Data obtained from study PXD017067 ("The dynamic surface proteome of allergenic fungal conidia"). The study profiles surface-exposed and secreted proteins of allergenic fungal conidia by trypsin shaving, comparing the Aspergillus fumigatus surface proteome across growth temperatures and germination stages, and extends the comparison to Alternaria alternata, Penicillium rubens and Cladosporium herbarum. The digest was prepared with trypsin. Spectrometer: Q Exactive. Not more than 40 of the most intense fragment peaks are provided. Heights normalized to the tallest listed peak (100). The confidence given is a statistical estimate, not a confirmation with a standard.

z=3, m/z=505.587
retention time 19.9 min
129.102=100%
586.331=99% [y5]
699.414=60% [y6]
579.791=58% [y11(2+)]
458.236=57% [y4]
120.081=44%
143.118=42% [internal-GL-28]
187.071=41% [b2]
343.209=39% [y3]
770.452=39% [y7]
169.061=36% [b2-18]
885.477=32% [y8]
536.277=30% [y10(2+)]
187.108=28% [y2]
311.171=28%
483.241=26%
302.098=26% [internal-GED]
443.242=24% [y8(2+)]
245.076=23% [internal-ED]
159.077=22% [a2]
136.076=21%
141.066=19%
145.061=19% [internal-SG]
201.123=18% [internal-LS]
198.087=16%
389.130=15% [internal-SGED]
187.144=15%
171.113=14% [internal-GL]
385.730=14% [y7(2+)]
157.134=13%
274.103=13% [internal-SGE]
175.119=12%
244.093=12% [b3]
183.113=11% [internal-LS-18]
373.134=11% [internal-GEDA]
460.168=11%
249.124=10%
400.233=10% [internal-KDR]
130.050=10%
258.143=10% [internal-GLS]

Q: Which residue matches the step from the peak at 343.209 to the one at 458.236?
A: Here the gap is 115.027, a match for aspartate (D) with its residue mass of 115.027.

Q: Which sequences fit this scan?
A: EGGLSGEDALKDRPA [99%]

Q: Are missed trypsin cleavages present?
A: The enzyme failed to cut after K11, giving a count of 1.

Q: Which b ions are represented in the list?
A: b2 and b3.